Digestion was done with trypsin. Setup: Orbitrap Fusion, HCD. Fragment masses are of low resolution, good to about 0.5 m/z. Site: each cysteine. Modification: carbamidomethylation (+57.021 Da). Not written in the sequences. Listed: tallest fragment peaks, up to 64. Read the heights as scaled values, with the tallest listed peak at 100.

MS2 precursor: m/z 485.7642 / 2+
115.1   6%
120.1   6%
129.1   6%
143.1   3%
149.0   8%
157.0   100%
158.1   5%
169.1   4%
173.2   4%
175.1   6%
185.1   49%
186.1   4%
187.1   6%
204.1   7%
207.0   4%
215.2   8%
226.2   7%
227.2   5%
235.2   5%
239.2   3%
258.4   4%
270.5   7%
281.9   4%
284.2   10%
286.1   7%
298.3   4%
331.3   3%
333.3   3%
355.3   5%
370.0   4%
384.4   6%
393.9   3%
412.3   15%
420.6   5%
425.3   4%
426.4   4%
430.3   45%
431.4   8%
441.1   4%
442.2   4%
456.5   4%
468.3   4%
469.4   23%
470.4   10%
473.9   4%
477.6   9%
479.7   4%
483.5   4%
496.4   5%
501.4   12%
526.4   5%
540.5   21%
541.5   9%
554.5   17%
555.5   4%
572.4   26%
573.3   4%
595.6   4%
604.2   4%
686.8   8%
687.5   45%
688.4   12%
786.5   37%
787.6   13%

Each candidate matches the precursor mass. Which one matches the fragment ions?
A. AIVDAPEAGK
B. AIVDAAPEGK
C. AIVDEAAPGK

B, sequence AIVDAAPEGK.

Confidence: 99%
Interpreted peaks: {"y2": 204.1, "y3": 333.3, "y4": 430.3, "y5": 501.4, "y6": 572.4, "y7": 687.5, "y8": 786.5, "b2": 185.1, "b3": 284.2, "y1-H2O": 129.1, "y4-H2O": 412.3, "y6-H2O": 554.5, "a2": 157.0, "y4 isotope": 431.4, "y6-H2O isotope": 555.5, "y6 isotope": 573.3, "y7 isotope": 688.4, "y8 isotope": 787.6}